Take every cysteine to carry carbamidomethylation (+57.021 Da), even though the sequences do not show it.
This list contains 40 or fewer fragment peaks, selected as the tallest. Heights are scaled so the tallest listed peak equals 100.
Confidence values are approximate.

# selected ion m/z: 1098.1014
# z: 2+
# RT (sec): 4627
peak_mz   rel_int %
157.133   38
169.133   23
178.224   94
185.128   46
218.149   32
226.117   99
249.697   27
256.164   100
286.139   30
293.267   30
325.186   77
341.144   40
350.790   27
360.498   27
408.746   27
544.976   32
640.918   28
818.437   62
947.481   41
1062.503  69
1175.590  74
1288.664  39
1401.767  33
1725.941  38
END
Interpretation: ALAVDPQVLLLDEPFGALDAK, very high
Modified residues: none; Molecular formula: C101H163N23O31; Calculated monoisotopic mass: 2194.1885 Da; Share of listed intensity explained: 72%; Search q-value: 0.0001; Observed mass: 2194.188 Da
What each peak is:
m/z 157.133: a2
m/z 185.128: b2
m/z 218.149: y2
m/z 226.117: internal PQ
m/z 256.164: b3
m/z 286.139: internal AVD
m/z 325.186: internal PQV
m/z 341.144: internal DPQ
m/z 818.437: y8
m/z 947.481: y9
m/z 1062.503: y10
m/z 1175.590: y11
m/z 1288.664: y12
m/z 1401.767: y13
m/z 1725.941: y16

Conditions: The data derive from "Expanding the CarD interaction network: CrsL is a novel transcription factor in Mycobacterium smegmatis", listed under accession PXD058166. Sample from Mycolicibacterium smegmatis. Experimental condition: material: cells; genotype: ApeB-FLAG; treatment: anhydrotetracycline induction; dose: 10 ng/mL anhydrotetracycline; time: stationary phase (24 h); medium: Middlebrook 7H9 with 0.2% glycerol and 0.05% Tween 80; extract: anti-FLAG immunoprecipitation eluate. Proteolysis: trypsin. Instrument used: Orbitrap Fusion Lumos. Fragmentation used: HCD.